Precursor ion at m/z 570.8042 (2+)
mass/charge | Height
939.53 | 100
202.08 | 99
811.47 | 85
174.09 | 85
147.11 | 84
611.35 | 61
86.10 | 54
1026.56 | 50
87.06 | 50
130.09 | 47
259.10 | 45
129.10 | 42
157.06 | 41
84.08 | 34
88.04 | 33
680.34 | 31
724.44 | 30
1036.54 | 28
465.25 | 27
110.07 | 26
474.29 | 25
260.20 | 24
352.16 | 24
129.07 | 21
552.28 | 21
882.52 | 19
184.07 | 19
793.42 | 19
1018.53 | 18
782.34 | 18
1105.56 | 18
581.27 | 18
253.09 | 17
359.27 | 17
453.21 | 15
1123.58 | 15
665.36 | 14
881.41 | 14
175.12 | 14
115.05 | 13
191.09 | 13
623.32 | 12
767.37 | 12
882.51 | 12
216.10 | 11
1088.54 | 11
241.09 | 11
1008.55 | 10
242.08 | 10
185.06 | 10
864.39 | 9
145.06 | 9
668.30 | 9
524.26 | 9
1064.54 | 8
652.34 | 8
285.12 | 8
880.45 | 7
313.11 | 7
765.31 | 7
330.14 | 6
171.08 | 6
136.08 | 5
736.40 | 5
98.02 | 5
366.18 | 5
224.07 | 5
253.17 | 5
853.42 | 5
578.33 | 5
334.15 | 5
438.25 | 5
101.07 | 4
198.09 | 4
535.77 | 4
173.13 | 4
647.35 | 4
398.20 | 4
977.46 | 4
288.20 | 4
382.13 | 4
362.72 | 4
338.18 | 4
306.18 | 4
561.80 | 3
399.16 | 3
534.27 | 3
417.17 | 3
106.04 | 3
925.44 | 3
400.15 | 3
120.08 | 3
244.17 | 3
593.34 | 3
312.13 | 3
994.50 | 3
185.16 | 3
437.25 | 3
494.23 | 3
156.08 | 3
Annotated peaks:
- y9, 939.53
- b2, 202.08
- y7, 811.47
- a2, 174.09
- y1, 147.11
- y5, 611.35
- imm(L/I), 86.10
- y10, 1026.56
- a1, 87.06
- y1-NH3, 130.09
- b3, 259.10
- y1-H2O, 129.10
- imm(K-NH3), 84.08
- imm(D), 88.04
- y6, 724.44
- internal LHDV, 465.25
- imm(H), 110.07
- y4, 474.29
- y2, 260.20
- internal HDV, 352.16
- internal GA, 129.07
- b2-H2O, 184.07
- b8, 782.34
- internal HD, 253.09
- y3, 359.27
- internal SLHD, 453.21
- b9, 881.41
- y8, 882.51
- internal SGA, 216.10
- b3-H2O, 241.09
- y10-H2O, 1008.55
- b3-NH3, 242.08
- b2-NH3, 185.06
- b9-NH3, 864.39
- internal SG, 145.06
- b4-NH3, 313.11
- b8-NH3, 765.31
- b4, 330.14
- internal LHD, 366.18
- a9, 853.42
- internal GA-CO, 101.07
- internal SGA-H2O, 198.09
- y6^2, 362.72
- internal SLH, 338.18
- y5^2, 306.18
- p-H2O^2, 561.80
- b5-H2O, 399.16
- b5, 417.17
- b5-NH3, 400.15
- y5-H2O, 593.34
- b4-H2O, 312.13
- b10, 994.50
Call: NSGASLHDVIK (99%)
Elemental formula: C48H81N15O17 | Monoisotopic mass: 1139.5935 Da | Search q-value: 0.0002 | Protein: 30S ribosomal protein S13 (rpsM2, A0ABY3ZCX6) | Residues: 34-44 | Taxon: Streptomyces rimosus

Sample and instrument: Organism: Streptomyces rimosus subsp. rimosus. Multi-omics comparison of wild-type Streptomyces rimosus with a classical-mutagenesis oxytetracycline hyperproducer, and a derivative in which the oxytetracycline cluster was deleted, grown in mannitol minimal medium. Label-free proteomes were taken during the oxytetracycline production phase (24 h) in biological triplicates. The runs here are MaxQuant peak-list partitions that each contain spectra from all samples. Sample details: material: cells. The digesting enzyme was trypsin. The experiment used Q Exactive HF as its mass spectrometer. Note that fragments of known charge are reported as if singly charged.